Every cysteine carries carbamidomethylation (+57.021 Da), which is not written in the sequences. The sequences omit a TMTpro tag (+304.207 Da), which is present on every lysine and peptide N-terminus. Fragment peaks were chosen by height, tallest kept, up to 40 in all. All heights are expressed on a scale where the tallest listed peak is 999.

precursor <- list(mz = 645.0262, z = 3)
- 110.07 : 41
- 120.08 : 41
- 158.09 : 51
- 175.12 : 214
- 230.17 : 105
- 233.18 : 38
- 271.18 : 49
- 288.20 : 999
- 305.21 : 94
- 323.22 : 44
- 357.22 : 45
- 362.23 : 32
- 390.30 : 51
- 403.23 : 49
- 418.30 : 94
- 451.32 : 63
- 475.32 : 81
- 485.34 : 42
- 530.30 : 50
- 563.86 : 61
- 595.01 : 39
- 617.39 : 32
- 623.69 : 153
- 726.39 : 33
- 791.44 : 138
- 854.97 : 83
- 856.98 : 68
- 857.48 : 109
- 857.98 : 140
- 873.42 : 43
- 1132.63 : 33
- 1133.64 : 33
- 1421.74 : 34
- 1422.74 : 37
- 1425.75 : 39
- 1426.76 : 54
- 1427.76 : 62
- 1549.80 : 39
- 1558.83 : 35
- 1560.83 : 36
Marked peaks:
- 120.08: imm(F)
- 158.09: y1-NH3
- 175.12: y1
- 271.18: y2-NH3
- 288.20: y2
- 305.21: cleaved tag
- 390.30: a1
- 403.23: y3
- 418.30: b1
- 563.86: b4^2+
- 623.69: precursor-CH4SO^3+
Shortlist:
* IKFEM(+15.99)EQN(+0.98)LR [99%]
Mods: oxidation on M5 and deamidation on N8
Elemental formula: C73[13C]14H143N17[15N]4O25S
Error: -3.5 ppm
Share of listed intensity explained: 53%
Backbone bonds with an ion: 5 of 9
Protein match: Keratin, type I cytoskeletal 9 (KRT9, P35527)
Location: 241-250
Protein's organism: Homo sapiens
Precursor neutral mass: 1932.057 Da

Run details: This one is from Homo sapiens. Enzyme: trypsin. These are HCD spectra acquired on Orbitrap Exploris 480.